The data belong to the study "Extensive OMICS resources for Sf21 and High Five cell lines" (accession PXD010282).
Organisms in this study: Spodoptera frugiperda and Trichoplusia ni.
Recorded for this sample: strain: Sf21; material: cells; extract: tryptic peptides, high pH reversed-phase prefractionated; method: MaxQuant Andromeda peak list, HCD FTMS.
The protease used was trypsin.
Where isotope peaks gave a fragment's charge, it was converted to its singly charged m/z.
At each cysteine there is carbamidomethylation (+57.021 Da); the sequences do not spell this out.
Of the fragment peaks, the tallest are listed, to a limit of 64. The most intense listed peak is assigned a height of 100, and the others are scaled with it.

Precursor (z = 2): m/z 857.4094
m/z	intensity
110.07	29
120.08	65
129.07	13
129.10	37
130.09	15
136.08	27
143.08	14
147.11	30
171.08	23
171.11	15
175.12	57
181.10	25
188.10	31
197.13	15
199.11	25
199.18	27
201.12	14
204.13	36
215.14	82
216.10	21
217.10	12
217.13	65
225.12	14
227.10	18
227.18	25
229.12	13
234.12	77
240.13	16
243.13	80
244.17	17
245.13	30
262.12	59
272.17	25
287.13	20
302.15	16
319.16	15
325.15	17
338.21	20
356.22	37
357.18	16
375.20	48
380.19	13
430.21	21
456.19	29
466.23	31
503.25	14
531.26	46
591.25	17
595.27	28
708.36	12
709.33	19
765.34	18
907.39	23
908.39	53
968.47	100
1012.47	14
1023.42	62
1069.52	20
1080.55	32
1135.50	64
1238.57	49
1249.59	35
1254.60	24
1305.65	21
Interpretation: NFLTPEYFENQSPK - 90%
PTMs: none
Elemental formula: C79H112N18O25
Calculated monoisotopic mass: 1712.8046 Da
Explained intensity: 22%
Precursor neutral mass: 1712.804 Da
Fragment annotation:
ion	m/z
y1	147.11
y2	244.17
y10	1238.57
b2	262.12
b3	375.20
b8	1012.47
y1-H2O	129.10
y1-NH3	130.09
a2	234.12
imm. F	120.08
imm. Y	136.08